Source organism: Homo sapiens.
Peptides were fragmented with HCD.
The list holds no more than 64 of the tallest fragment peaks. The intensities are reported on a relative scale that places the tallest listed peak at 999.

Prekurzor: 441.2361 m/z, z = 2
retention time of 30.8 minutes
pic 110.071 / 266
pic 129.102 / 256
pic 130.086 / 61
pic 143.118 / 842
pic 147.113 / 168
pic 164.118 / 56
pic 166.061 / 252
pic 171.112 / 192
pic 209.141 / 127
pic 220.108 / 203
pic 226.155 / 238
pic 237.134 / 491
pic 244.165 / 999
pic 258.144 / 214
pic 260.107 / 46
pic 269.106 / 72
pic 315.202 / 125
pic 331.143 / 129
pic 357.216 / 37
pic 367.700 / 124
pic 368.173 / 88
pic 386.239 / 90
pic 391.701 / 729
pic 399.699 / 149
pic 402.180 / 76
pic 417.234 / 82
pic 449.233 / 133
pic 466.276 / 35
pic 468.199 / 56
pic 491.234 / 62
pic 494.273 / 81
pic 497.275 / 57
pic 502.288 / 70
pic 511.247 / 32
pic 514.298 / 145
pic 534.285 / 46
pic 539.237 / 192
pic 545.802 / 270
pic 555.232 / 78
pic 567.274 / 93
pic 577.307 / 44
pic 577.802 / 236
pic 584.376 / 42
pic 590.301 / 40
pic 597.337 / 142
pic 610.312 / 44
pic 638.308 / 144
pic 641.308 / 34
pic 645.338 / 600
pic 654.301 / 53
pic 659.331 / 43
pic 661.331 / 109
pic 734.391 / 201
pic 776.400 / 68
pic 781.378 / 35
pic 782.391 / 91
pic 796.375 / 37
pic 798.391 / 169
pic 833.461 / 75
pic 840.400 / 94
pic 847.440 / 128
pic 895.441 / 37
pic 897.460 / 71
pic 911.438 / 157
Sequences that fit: {"VHMQAAPK": "high"}
Formula: C38H64N12O10S | Precursor mass error: -1.4 ppm | Explained intensity: 51% | Backbone bonds with an ion: 7 of 7 | Taxon: Homo sapiens | Order not fixed by the main ion series: none
Assignments: y1 at 147.113, y2 at 244.165, y3 at 315.202, y4 at 386.239, y5 at 514.298, y6 at 645.338, y7 at 782.391, y7++ at 391.701, b2 at 237.134, b3 at 368.173, b5 at 567.274, b6 at 638.308, y1-H2O at 129.102, y1-NH3 at 130.086, y2-H2O at 226.155, y5-NH3 at 497.275, a2 at 209.141, a6 at 610.312, internal MQ at 260.107, internal HM at 269.106, internal MQA at 331.143, internal MQAA at 402.180, internal HMQA at 468.199, imm H at 110.071